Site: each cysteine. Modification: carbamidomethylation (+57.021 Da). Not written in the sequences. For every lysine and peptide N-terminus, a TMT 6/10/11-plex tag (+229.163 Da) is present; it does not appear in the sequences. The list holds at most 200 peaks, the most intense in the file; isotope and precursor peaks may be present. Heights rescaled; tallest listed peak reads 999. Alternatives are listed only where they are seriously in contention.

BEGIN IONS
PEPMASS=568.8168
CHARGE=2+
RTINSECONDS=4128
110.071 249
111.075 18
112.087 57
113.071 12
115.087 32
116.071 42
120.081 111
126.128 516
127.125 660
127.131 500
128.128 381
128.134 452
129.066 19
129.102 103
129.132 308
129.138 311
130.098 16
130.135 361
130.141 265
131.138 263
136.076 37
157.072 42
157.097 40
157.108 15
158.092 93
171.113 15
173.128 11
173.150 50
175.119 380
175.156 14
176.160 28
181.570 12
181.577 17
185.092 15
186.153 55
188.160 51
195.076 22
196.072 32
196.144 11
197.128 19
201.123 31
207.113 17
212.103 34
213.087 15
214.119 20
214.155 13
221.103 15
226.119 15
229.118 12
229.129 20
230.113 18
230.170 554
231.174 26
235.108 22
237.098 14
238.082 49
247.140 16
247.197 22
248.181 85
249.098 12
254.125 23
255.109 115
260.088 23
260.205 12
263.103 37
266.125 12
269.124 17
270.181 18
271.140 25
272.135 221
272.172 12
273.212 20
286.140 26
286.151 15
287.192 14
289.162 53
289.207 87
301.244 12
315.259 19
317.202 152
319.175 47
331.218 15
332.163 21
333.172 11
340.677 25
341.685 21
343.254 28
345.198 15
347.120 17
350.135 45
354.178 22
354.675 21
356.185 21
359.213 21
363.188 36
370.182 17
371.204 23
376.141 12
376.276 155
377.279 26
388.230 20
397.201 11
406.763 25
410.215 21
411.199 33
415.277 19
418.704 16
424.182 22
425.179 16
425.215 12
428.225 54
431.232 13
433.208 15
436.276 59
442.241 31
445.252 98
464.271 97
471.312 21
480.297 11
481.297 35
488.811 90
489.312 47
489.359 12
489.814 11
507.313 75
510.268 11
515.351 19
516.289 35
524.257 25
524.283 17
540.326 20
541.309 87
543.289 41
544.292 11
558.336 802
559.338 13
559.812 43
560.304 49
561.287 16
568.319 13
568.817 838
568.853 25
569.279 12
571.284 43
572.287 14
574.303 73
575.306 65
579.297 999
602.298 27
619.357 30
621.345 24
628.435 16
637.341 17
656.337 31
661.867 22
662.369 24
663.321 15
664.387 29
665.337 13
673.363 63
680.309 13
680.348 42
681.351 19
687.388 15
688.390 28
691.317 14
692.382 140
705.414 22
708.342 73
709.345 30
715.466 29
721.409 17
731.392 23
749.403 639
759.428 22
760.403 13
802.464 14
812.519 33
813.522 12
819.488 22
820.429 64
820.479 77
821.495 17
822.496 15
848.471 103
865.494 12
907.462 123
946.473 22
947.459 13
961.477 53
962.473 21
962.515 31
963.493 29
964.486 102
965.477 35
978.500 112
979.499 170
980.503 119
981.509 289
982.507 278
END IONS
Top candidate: SFDIGVNR
Match probability: 99%
Not ruled out: -
Calculated mass: 1135.6189 Da | Mass error: +0.2 ppm | Protein: Glycerophosphocholine cholinephosphodiesterase ENPP6 (Enpp6, Q8BGN3) | Organism: Mus musculus | Precursor neutral mass: 1135.619 Da
Marked peaks:
175.119,y1
289.162,y2
388.230,y3
445.252,y4
558.336,y5
673.363,y6
820.429,y7
317.202,b1
464.271,b2
579.297,b3
692.382,b4
749.403,b5
848.471,b6
962.515,b7
157.108,y1-H2O
158.092,y1-NH3
272.135,y2-NH3
371.204,y3-NH3
428.225,y4-NH3
541.309,y5-NH3
656.337,y6-NH3
561.287,b3-H2O
731.392,b5-H2O
289.207,a1
436.276,a2
664.387,a4
721.409,a5
820.479,a6
559.812,prec-H2O²⁺
560.304,prec-NH3²⁺
568.817,prec²⁺
129.102,internal GV-CO
157.097,internal GV
171.113,internal IG
201.123,internal DI-CO
214.119,internal VN
229.118,internal DI
235.108,internal FD-CO
263.103,internal FD
270.181,internal IGV
271.140,internal GVN
286.140,internal DIG
433.208,internal FDIG
112.087,Imm-R-NH3
120.081,Imm-F
230.170,tag ion
126.128,tag reporter
127.125,tag reporter
127.131,tag reporter
128.128,tag reporter
128.134,tag reporter
129.132,tag reporter
129.138,tag reporter
130.135,tag reporter
130.141,tag reporter
131.138,tag reporter
231.174,tag ion isotope
559.338,y5 isotope

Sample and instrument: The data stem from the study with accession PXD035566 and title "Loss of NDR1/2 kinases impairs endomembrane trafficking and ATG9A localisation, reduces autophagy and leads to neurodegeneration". Species: Mus musculus. Proteins were digested with trypsin. How were the spectra acquired? On Orbitrap Eclipse, using HCD.